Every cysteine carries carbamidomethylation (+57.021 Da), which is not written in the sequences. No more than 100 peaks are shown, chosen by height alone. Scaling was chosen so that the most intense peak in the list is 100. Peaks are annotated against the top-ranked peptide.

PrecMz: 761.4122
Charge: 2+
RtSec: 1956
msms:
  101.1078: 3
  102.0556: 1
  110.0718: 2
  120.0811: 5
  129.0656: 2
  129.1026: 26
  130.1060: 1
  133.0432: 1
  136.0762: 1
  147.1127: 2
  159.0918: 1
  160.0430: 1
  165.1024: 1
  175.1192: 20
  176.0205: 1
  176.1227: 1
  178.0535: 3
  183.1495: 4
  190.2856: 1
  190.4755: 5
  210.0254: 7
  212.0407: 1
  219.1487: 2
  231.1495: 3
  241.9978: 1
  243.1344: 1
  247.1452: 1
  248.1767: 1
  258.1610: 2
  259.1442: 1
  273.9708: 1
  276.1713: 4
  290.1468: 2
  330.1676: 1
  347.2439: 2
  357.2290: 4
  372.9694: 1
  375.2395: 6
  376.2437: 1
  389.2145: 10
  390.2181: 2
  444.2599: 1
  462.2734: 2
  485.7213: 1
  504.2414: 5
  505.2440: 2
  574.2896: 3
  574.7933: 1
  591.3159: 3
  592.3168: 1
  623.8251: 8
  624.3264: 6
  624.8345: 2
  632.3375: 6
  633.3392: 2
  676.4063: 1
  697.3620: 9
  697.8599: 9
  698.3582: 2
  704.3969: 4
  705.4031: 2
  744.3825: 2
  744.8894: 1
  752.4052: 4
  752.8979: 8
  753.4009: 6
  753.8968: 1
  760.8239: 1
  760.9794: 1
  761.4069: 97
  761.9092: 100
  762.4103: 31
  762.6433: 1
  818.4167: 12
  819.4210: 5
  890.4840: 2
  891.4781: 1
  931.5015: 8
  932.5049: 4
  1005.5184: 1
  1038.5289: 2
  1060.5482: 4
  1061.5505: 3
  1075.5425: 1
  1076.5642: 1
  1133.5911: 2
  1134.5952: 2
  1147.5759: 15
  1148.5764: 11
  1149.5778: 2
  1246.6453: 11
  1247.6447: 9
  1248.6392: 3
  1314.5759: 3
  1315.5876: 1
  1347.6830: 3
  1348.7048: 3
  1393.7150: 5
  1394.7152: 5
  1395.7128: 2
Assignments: 175.1192 y1+, 290.1468 y2+, 389.2145 y3+, 504.2414 y4+, 632.3375 y5+, 818.4167 y6+, 931.5015 y7+, 1060.5482 y8+, 1147.5759 y9+, 574.2896 y9++, 1246.6453 y10+, 623.8251 y10++, 1393.7150 y11+, 697.3620 y11++, 276.1713 b2+, 375.2395 b3+, 462.2734 b4+, 591.3159 b5+, 704.3969 b6+, 890.4840 b7+, 1133.5911 b9+, 258.1610 b2-H2O+, 259.1442 b2-NH3+, 357.2290 b3-H2O+, 444.2599 b4-H2O+, 101.1078 a1+, 248.1767 a2+, 347.2439 a3+, 676.4063 a6+, 752.4052 prec-H2O++, 752.8979 prec-NH3++, 761.4069 prec++, 219.1487 internal FV-CO, 243.1344 internal EL, 247.1452 internal FV, 330.1676 internal SEL, 102.0556 imm(E), 120.0811 imm(F), 159.0918 imm(W), 176.1227 y1+ isotope, 376.2437 b3+ isotope, 390.2181 y3+ isotope, 505.2440 y4+ isotope, 574.7933 y9++ isotope, 592.3168 b5+ isotope, 624.3264 y10++ isotope, 633.3392 y5+ isotope, 697.8599 y11++ isotope, 698.3582 y11++ 2nd isotope, 705.4031 b6+ isotope, 753.4009 prec-NH3++ isotope, 753.8968 prec-NH3++ 2nd isotope, 761.9092 prec++ isotope, 762.4103 prec++ 2nd isotope, 819.4210 y6+ isotope, 932.5049 y7+ isotope, 1061.5505 y8+ isotope, 1134.5952 b9+ isotope, 1148.5764 y9+ isotope, 1149.5778 y9+ 2nd isotope, 1247.6447 y10+ isotope, 1248.6392 y10+ 2nd isotope, 1394.7152 y11+ isotope, 1395.7128 y11+ 2nd isotope
Possible peptides:
1. KFVSELWKDVDR - 0.99
Explained intensity: 85% | Bonds covered: 11 of 11 | Source protein: Myosin-9 (MYH9, P35579) | Location: 606-617 | Measured neutral mass: 1520.810 Da | Order taken from the database: none

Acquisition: The sample comes from Homo sapiens. Conditions of this sample: strain: HUVEC; material: endothelial cell lysate immunoprecipitate; treatment: untreated; time: 0 min; method: nanoLC-MS/MS Q Exactive, label-free DDA. Spectra were acquired by HCD fragmentation.